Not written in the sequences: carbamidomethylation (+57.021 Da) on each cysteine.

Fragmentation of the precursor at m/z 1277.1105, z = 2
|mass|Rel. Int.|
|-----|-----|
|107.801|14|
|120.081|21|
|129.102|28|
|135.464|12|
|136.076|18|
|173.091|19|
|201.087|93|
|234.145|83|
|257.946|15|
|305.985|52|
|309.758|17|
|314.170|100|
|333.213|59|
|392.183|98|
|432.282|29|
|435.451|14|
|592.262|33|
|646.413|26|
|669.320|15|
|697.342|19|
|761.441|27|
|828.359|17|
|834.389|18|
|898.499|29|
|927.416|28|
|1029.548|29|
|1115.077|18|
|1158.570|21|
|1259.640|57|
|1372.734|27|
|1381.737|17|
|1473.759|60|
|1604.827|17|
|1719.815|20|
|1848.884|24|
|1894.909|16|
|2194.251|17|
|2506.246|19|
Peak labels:
y2 +SK: 234.145
y3 +V: 333.213
y4 +V: 432.282
y6 +TL: 646.413
y7 +D: 761.441
y8 +H: 898.499
y9 +M: 1029.548
y10 +E: 1158.570
y11 +T: 1259.640
y13 +TL: 1473.759
y15 +DM: 1719.815
y16 +E: 1848.884
b2 +AE: 201.087
b3 +L: 314.170
b5 +YD: 592.262
b7 +LE: 834.389
y1-H2O: 129.102
a2: 173.091
LYD internal: 392.183
imm Y: 136.076
Likeliest peptide: AELYDLEDMTLTEMHDTLVVSK [0.99]
PTMs: none
Chemical formula: C110H177N25O40S2
Error: +1.5 ppm
Explained intensity: 71%
Bond coverage: 15 of 21
Source protein: Anaerobic nitric oxide reductase flavorubredoxin (FlRd) (FlavoRb) (norV, Q18B19)
Taxon: Clostridioides difficile
Precursor neutral mass: 2552.206 Da

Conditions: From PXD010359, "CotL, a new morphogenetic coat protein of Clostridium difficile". Organism of origin: Clostridioides difficile 630. The sample: strain: 630; material: spores; extract: total spore proteins, urea 8 M. Proteolysis: trypsin. Mass spectrometer Q Exactive HF, fragmentation HCD.